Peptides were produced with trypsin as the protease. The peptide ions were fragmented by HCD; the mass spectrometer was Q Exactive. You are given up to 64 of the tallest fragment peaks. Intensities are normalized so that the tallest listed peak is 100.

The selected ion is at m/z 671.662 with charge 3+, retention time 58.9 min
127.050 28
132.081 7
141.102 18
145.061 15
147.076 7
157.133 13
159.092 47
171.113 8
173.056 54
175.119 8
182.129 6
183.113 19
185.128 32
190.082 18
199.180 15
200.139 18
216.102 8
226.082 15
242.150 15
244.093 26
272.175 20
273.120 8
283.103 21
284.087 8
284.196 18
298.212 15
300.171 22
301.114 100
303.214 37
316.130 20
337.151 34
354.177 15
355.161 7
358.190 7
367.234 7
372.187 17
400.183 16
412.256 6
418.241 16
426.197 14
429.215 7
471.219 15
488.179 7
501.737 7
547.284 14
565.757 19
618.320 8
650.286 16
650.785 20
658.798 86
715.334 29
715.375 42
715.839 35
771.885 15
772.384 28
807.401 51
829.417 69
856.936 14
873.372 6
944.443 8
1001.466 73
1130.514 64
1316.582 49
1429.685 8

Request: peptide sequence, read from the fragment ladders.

Precursor m/z 671.662 at 3+ works out to 2011.964 Da neutral mass.

We read the y series from the C-terminus, starting from water plus a proton (19.018):
y2 303.214: +284.196 = possibly K + R
y3 418.241: +115.027 = D
y4 547.284: +129.043 = E
y5 618.320: +71.036 = A
y6 715.375: +97.055 = P
y7 829.417: +114.042 = N
y8 944.443: +115.026 = D
y9 1001.466: +57.023 = G
y10 1130.514: +129.048 = E
y11 1316.582: +186.068 = W
Delta mass, final y ion to intact peptide (MH+): 696.39 = a gap, left open

b series, read from the N-terminus, starting from a proton (1.007):
b2 173.056: +172.049 = possibly D + G
b3 301.114: +128.058 = Q
b4 400.183: +99.069 = V
b5 471.219: +71.036 = A

b 471.219 plus y 1316.582 differs from the neutral mass plus two protons by 226.18 = maybe L/I + L/I

Sequence with mass gaps: [172.049]QVA[226.18]WEGDNPAED[284.196].

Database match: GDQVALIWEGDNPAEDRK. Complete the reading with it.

172.049: GD, 172.048 by calculation
226.18: LI, 226.168 by calculation
284.196: RK, 284.196 by calculation
Calculated mass 2011.960 Da; observed 2011.964 Da.

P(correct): 0.99
Ions assigned: 145.061 -> a2, 157.133 -> internal-AL-CO, 159.092 -> W immonium, 171.113 -> internal-VA, 173.056 -> b2, 185.128 -> internal-AL, 244.093 -> internal-DQ, 272.175 -> internal-IW-CO, 273.120 -> a3, 283.103 -> b3-H2O, 284.087 -> b3-NH3, 284.196 -> internal-VAL, 298.212 -> internal-ALI, 300.171 -> internal-IW, 301.114 -> b3, 303.214 -> y2, 316.130 -> internal-WE, 358.190 -> y6++, 372.187 -> a4, 400.183 -> b4, 412.256 -> internal-QVAL, 418.241 -> y3, 429.215 -> internal-IWE, 471.219 -> b5, 488.179 -> internal-WEGD, 547.284 -> y4, 565.757 -> y10++, 618.320 -> y5, 650.286 -> y11-NH3++, 650.785 -> y11-NH3++ M+1, 658.798 -> y11++, 715.334 -> y12++, 715.375 -> y6, 715.839 -> y12++ M+1, 771.885 -> y13++, 772.384 -> y13++ M+1, 807.401 -> y14++, 829.417 -> y7, 856.936 -> y15++, 944.443 -> y8, 1001.466 -> y9, 1130.514 -> y10, 1316.582 -> y11